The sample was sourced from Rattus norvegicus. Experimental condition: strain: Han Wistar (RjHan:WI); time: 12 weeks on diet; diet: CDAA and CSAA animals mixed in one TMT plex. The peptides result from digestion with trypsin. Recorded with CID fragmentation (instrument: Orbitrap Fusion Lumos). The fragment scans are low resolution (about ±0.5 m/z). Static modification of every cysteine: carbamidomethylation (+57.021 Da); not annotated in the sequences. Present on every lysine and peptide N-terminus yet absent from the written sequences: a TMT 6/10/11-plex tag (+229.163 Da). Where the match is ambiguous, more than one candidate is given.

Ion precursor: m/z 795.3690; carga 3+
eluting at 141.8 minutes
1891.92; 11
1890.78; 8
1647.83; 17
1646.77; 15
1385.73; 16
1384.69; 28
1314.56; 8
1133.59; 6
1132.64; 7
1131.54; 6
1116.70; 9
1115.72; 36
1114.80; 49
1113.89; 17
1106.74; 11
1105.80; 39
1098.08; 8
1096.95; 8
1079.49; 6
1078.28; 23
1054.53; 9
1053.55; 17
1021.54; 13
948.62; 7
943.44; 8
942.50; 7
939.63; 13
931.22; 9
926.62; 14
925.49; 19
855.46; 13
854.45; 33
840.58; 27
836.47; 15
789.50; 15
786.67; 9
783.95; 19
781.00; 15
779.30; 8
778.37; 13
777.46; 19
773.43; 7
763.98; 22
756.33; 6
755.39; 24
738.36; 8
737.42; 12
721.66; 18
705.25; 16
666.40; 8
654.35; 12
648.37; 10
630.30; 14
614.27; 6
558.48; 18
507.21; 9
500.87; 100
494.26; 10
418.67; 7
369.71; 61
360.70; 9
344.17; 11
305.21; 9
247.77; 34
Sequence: NYFTVAQSEDFDEDYRR
Reliability: 99%
Other candidates: none close
Mods: only the fixed ones
Calculated mass: 2383.0920 Da
Backbone bonds with an ion: 13 of 16
Precursor neutral mass: 2383.085 Da
Identified fragments: {"y7(2+)": 500.87, "y5(2+)": 369.71, "b16(2+)": 1105.80, "y3(2+)": 247.77, "b5": 854.45, "b10": 1384.69, "b4": 755.39, "b6": 925.49, "y8(2+)": 558.48, "b12 iso1": 1647.83, "b7": 1053.55, "b10 iso1": 1385.73, "b12": 1646.77, "b5-H2O": 836.47, "prec-H2O(3+)": 789.50, "b6 iso1": 926.62, "b5 iso1": 855.46, "y15(2+)": 939.63, "b4-H2O": 737.42, "b3": 654.35, "b14 iso1": 1891.92, "b1": 344.17, "y3": 494.26, "y4(2+)": 305.21, "b2": 507.21, "b7 iso1": 1054.53, "y10(2+)": 666.40, "b14": 1890.78, "y10-NH3": 1314.56, "b4 iso1": 756.33}